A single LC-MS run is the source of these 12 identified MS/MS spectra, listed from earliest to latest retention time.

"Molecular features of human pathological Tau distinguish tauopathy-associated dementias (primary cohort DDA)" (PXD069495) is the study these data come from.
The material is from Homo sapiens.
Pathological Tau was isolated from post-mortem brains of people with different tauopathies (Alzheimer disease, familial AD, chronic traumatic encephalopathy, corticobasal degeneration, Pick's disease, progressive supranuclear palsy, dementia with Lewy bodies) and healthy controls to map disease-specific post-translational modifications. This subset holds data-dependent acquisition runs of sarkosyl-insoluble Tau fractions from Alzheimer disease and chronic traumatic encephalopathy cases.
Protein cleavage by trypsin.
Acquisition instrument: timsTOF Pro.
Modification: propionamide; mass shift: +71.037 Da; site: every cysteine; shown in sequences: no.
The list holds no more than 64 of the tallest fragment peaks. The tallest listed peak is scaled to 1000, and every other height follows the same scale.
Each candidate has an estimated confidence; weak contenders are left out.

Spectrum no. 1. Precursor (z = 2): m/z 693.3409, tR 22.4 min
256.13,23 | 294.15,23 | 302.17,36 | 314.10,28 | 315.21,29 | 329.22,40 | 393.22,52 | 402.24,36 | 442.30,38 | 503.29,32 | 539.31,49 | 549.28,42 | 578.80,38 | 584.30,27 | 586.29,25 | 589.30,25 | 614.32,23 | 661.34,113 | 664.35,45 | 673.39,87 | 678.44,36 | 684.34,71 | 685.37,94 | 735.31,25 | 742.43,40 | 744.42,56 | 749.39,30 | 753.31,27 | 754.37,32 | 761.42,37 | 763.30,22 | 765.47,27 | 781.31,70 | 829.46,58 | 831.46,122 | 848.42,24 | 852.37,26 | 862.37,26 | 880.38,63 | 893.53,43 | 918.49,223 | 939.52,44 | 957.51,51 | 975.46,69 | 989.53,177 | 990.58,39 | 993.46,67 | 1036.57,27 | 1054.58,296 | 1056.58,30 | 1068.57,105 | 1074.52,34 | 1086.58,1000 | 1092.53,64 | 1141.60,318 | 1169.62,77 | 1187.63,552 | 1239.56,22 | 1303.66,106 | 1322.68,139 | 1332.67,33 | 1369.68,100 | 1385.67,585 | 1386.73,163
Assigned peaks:
- 1385.67: precursor
- 1141.60: y10
- 1054.58: y9
- 661.34: precursor-CH4SO 2+
- 684.34: precursor-H2O 2+
- 781.31: b7
- 975.46: b9-H2O
- 993.46: b9
- 1092.53: b10
- 880.38: b8
- 829.46: y7
- 393.22: y3
- 957.51: y8
- 939.52: y8-H2O
- 549.28: int(PQSHV)
- 329.22: y3-CH4SO
- 742.43: y6
- 990.58: y9-CH4SO
- 442.30: y4-CH4SO
- 1074.52: b10-H2O
- 314.10: b3-H2O
- 753.31: a7
- 1036.57: y9-H2O
- 862.37: b8-H2O
- 294.15: y2
- 763.30: b7-H2O
- 1239.56: b11
Matches:
1. EDSPQSHVLVM(ox)K (confidence 99%)
Modifications: oxidation on M11
Chemical formula: C58H96N16O21S
Theoretical neutral mass: 1384.6657 Da
Order not shown by the fragments: E1-D2

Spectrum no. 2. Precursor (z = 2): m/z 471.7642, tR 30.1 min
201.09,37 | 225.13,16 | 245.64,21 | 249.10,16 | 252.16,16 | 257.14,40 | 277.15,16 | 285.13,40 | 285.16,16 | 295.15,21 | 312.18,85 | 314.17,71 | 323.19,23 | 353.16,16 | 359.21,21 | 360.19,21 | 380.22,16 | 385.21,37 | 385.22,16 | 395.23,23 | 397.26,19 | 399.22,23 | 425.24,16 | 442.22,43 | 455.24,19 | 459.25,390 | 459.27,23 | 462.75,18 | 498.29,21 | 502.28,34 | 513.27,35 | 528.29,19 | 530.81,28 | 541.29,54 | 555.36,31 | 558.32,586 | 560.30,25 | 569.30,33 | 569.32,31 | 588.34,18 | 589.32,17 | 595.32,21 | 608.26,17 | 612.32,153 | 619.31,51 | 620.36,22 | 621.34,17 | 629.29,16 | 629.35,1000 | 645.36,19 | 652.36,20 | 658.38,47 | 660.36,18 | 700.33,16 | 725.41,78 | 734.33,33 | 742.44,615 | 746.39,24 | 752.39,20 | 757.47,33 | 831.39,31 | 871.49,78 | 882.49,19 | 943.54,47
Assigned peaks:
- 629.35: y5
- 742.44: y6
- 558.32: y4
- 459.25: y3
- 612.32: y5-NH3
- 312.18: y2
- 725.41: y6-NH3
- 871.49: y7
- 314.17: b3
- 541.29: y4-NH3
- 442.22: y3-NH3
- 285.13: int(FH)
- 201.09: b2
- 385.21: b4
- 295.15: y2-NH3
- 455.24: int(AVFH)
- 462.75: precursor-H2O 2+
Matches:
1. AELAVFHR (confidence 99%)
Modifications: none
Chemical formula: C43H67N13O11
Theoretical neutral mass: 941.5083 Da
Order not shown by the fragments: H7-R8

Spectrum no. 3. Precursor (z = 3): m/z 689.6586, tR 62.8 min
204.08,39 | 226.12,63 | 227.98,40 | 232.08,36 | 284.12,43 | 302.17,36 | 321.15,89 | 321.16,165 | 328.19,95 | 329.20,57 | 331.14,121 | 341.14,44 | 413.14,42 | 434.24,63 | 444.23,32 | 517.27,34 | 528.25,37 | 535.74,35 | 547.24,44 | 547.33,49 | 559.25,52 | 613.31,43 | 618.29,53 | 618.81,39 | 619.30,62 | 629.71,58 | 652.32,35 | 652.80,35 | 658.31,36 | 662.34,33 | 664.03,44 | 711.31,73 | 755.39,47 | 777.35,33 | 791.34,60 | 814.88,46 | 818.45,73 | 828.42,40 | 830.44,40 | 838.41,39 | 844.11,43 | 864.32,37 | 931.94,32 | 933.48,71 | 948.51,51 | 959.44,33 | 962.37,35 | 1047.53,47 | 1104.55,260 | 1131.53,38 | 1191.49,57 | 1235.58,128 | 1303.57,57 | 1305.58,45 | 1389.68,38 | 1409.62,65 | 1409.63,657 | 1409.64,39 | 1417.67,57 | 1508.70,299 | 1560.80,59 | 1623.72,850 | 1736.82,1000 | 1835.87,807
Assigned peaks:
- 1736.82: y15
- 1623.72: y14
- 1835.87: y16
- 1409.63: y12
- 1508.70: y13
- 1104.55: y10
- 321.16: y2
- 1235.58: y11
- 331.14: b3
- 818.45: y6
- 933.48: y7
- 434.24: y3
- 618.29: y11 2+
- 559.25: b5
- 547.33: y4
- 1047.53: y9
- 204.08: a2
- 232.08: b2
- 662.34: y5
- 444.23: b4
Matches:
1. GCVLDVCMGGGDRDILCK (confidence 99%)
Modifications: only the fixed ones
Chemical formula: C83H143N25O28S4
Theoretical neutral mass: 2065.9417 Da
Order not shown by the fragments: G1-C2, C17-K18

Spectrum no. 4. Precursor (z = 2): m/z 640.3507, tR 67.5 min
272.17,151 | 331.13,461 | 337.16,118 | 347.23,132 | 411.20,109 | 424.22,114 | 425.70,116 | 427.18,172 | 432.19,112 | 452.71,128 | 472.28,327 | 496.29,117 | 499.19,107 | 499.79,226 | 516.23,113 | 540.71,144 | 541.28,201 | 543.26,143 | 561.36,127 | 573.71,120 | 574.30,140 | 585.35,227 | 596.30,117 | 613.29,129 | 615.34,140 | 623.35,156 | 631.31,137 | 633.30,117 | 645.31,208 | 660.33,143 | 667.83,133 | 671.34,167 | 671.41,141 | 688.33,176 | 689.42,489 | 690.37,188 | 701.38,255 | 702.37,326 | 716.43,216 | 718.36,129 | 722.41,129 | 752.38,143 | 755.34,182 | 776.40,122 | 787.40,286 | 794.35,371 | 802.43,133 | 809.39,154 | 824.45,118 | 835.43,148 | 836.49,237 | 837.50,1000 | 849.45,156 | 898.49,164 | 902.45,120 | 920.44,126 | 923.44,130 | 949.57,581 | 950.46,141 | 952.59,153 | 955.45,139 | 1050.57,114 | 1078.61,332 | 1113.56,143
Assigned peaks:
- 949.57: y8
- 689.42: y6
- 331.13: b3
- 1078.61: y9
- 836.49: y7
- 671.41: y6-H2O
- 347.23: y3
- 561.36: y5
Matches:
1. NSELFQTLISK (confidence 99%)
Modifications: none
Chemical formula: C57H94N14O19
Theoretical neutral mass: 1278.6820 Da
Order not shown by the fragments: N1-S2, T7-L8, I9-K11

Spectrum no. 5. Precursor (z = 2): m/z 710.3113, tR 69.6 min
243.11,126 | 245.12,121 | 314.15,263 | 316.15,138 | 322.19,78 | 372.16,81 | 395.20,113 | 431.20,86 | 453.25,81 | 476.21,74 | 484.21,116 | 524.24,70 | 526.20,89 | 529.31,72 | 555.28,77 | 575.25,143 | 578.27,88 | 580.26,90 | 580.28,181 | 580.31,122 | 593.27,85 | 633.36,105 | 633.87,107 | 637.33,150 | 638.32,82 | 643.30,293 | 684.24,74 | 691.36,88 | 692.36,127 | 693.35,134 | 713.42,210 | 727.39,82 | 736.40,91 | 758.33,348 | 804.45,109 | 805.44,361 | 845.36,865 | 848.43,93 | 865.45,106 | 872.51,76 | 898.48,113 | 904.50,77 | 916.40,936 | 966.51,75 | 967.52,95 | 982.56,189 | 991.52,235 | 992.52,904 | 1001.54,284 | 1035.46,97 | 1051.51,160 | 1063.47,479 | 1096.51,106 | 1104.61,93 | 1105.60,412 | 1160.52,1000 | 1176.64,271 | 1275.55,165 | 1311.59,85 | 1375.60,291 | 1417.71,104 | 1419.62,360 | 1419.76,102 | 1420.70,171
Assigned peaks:
- 1160.52: y9
- 916.40: y7
- 845.36: y6
- 1063.47: y8
- 758.33: y5
- 643.30: y4
- 1275.55: y10
- 575.25: b6
- 431.20: int(DPFA)
- 322.19: y2
Matches:
1. GSDPFASDCFFR (confidence 99%)
Modifications: only the fixed ones
Chemical formula: C63H86N16O20S
Theoretical neutral mass: 1418.5925 Da
Order not shown by the fragments: G1-S2, C9-F10, F11-R12

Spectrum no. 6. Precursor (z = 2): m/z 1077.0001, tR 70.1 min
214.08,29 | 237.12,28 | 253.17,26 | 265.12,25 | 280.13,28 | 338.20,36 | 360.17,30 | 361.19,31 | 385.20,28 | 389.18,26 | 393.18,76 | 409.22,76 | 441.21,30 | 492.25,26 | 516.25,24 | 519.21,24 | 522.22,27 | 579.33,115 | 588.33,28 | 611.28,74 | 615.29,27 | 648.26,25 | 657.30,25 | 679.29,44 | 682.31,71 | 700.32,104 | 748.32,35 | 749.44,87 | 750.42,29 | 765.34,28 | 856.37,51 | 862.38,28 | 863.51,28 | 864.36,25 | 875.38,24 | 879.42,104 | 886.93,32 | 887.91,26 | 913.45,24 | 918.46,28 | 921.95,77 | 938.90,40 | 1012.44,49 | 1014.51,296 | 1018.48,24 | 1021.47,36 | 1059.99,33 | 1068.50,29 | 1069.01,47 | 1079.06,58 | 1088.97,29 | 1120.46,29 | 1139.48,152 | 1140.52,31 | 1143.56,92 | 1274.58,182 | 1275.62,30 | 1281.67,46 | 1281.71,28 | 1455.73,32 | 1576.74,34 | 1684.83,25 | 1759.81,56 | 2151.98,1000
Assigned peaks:
- 1014.51: y8
- 1274.58: y10
- 1139.48: b9
- 879.42: b7
- 1143.56: y9
- 393.18: b3
- 1069.01: precursor-NH3 2+ 13C
- 1068.50: precursor-NH3 2+
- 237.12: a2
- 588.33: y4
- 862.38: b7-NH3
- 492.25: b4
- 265.12: b2
Matches:
1. TYQVCNVMEPSQNNWLR (confidence 90%)
Modifications: only the fixed ones
Chemical formula: C92H141N27O29S2
Theoretical neutral mass: 2151.9830 Da
Order not shown by the fragments: T1-Y2, C5-V7, P10-N13, N14-R17

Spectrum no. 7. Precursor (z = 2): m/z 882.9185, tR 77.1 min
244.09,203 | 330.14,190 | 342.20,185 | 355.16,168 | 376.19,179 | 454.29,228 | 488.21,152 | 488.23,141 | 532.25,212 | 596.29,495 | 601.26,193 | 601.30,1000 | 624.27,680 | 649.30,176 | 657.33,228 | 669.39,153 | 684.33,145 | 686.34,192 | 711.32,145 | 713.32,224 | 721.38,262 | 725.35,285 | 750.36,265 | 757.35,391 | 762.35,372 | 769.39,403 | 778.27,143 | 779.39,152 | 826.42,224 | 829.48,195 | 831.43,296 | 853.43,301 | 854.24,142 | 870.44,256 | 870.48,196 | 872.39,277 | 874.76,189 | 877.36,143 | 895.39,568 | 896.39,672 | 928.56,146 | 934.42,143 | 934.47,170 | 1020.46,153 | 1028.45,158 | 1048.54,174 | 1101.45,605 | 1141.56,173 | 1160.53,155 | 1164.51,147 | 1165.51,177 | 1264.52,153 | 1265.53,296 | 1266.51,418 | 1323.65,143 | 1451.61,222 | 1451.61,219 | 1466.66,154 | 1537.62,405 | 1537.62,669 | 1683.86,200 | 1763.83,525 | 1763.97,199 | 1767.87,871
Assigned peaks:
- 601.30: b5
- 624.27: y5
- 895.39: y8
- 769.39: b7
- 853.43: b8-NH3
- 870.44: b8
- 342.20: b3
- 1165.51: y11 13C
- 1141.56: b11
- 1164.51: y11
- 877.36: y8-H2O
Matches:
1. ILDQMPATPSSPMYVD (confidence 90%)
Modifications: none
Chemical formula: C77H121N17O26S2
Theoretical neutral mass: 1763.8110 Da
Order not shown by the fragments: I1-D3, Q4-M5, P6-A7, P9-S11, P12-D16

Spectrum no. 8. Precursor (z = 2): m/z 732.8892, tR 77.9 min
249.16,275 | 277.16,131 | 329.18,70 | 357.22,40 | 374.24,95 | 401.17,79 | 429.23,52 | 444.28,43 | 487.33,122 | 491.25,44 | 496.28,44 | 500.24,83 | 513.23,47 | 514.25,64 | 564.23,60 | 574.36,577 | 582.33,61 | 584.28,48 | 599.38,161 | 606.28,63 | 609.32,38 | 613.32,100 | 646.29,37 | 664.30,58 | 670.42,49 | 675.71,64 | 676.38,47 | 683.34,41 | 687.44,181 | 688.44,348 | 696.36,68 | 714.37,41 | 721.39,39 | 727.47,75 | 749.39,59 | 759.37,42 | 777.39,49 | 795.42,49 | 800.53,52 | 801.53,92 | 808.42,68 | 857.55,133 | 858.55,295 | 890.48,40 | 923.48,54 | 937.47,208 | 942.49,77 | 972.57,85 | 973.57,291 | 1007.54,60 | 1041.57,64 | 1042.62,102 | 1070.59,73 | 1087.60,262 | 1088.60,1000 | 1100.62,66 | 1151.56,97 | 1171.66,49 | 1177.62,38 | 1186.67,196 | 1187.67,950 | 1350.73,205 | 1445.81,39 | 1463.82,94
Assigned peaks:
- 937.47: y8
- 1151.56: y10
- 808.42: y7
- 429.23: b4
- 444.28: y4
- 721.39: y6
Matches:
1. SLLDVESYNPLSK (confidence 90%)
Modifications: none
Chemical formula: C65H105N15O23
Theoretical neutral mass: 1463.7508 Da
Order not shown by the fragments: S1-L3, Y8-N9, P10-K13

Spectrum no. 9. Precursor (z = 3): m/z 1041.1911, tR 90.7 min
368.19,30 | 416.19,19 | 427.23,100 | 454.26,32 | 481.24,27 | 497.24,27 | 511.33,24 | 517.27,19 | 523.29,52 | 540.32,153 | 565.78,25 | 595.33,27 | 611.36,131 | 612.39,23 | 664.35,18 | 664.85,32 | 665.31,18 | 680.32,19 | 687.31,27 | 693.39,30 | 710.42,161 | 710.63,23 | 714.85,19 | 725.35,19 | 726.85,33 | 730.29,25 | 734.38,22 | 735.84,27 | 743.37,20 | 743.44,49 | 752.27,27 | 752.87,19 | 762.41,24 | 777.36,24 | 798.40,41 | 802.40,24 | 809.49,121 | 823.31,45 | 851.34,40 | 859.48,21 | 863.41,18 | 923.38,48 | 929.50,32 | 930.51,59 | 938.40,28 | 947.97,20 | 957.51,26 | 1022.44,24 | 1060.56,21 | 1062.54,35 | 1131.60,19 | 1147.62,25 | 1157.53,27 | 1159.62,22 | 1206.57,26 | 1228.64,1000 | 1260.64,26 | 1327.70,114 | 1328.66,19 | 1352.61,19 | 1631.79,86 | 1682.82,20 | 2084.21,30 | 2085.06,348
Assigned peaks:
- 1228.64: y11
- 710.42: b7
- 540.32: b5
- 611.36: b6
- 809.49: b8
- 1327.70: y12
- 427.23: b4
- 1631.79: b17
- 523.29: b5-NH3
- 743.44: y6
- 929.50: y8
- 693.39: b7-NH3
- 1206.57: y23 2+
- 1060.56: y9
- 1131.60: y10
- 664.35: y12 2+
Matches:
1. NIAQIAVVM(ox)GSCTAGGAYVPAMADENIIVR (confidence 90%)
Modifications: oxidation on M9
Chemical formula: C133H221N37O43S3
Theoretical neutral mass: 3120.5406 Da
Order not shown by the fragments: N1-Q4, M9-A17, A23-D24, E25-R30

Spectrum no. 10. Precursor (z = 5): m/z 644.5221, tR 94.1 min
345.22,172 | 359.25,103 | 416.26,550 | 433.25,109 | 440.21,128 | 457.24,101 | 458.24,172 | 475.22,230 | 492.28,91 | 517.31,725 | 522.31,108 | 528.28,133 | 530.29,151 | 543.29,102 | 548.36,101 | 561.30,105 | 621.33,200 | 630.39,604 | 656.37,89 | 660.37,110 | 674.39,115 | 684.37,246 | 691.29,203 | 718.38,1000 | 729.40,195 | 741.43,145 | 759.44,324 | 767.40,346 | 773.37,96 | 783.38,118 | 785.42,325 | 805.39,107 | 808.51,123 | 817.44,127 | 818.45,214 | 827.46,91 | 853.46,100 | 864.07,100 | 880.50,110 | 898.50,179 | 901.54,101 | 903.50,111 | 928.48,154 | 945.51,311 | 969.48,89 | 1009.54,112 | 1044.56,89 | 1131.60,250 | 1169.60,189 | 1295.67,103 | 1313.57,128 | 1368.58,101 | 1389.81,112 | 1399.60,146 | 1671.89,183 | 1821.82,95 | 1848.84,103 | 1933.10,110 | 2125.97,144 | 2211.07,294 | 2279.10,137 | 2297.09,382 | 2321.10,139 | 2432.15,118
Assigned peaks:
- 517.31: y5
- 630.39: y6
- 416.26: y4
- 2297.09: b21
- 767.40: b8-H2O
- 785.42: b8
- 759.44: y7
- 684.37: b7
- 898.50: b9
- 741.43: y7-H2O
- 2321.10: y20
- 2279.10: b21-H2O
- 528.28: b5
- 440.21: b4-NH3
- 1009.54: y9
- 880.50: b9-H2O
- 1848.84: y16
- 359.25: y3
- 457.24: b4
- 656.37: a7
Matches:
1. KDNVAGVTLPVFEHYHEGTDSYELTGLAR (confidence 90%)
Modifications: none
Chemical formula: C143H216N38O47
Theoretical neutral mass: 3217.5680 Da
Order not shown by the fragments: K1-V4, G6-V7, P10-E13, H14-D20, L27-R29

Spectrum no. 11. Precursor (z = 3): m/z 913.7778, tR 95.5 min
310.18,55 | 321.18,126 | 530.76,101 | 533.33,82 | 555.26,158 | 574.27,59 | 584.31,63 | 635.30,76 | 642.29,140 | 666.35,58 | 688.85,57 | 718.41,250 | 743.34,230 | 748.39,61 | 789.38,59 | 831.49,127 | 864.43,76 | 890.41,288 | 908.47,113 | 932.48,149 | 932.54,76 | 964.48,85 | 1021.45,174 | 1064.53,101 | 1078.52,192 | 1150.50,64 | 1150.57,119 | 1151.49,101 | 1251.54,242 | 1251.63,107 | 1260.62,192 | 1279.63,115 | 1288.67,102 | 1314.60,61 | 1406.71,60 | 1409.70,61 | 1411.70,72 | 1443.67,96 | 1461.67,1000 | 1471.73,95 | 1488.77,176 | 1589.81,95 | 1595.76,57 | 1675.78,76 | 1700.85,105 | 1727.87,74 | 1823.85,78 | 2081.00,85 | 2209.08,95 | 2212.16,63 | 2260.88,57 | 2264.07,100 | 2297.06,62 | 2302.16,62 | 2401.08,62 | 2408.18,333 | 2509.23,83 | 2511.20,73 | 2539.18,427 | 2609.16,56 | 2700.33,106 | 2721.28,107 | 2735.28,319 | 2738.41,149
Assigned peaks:
- 1461.67: y12
- 2539.18: y22
- 890.41: y7
- 1251.54: y10
- 743.34: y6
- 1260.62: b12-H2O
- 1488.77: b14
- 1021.45: y8
- 555.26: y4
- 642.29: y5
- 1150.57: b11
- 1700.85: b16-H2O
- 1443.67: y12-H2O
- 1589.81: b15
- 964.48: b9
- 2081.00: b19-NH3
- 1150.50: y9
Matches:
1. ISPEDTHLAVSQPLTEMFTSSFCK (confidence 90%)
Modifications: only the fixed ones
Chemical formula: C120H187N29O40S2
Theoretical neutral mass: 2738.2932 Da
Order not shown by the fragments: I1-S2, P3-A9, V10-S11, P13-L14, S21-K24

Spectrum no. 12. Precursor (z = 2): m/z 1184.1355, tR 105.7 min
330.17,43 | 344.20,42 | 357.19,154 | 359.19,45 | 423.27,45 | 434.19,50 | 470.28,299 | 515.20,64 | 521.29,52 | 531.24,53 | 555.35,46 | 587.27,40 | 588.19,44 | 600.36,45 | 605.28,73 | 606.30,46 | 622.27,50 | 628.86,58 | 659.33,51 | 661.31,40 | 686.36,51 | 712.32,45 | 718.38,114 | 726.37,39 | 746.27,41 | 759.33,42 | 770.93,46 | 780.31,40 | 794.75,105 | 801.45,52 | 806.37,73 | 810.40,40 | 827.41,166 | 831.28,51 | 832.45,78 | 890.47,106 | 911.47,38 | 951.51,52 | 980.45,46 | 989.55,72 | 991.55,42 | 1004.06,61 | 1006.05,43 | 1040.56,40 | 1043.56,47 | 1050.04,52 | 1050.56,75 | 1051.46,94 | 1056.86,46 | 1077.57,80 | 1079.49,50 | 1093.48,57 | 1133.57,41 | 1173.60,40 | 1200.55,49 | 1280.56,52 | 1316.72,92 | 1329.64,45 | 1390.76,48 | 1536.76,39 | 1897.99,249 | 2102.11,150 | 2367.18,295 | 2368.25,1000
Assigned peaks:
- 470.28: b4
- 1897.99: y17
- 827.41: b7
- 357.19: b3
- 718.38: y6
- 605.28: y5
- 770.93: y14 2+
- 330.17: int(ITD)
- 1006.05: y18 2+
- 587.27: y5-H2O
Matches:
1. GWLLPEMPGLITDILLSLDDR (confidence 90%)
Modifications: none
Chemical formula: C108H175N25O32S
Theoretical neutral mass: 2366.2556 Da
Order not shown by the fragments: G1-L3, P5-M7, P8-L15, S17-R21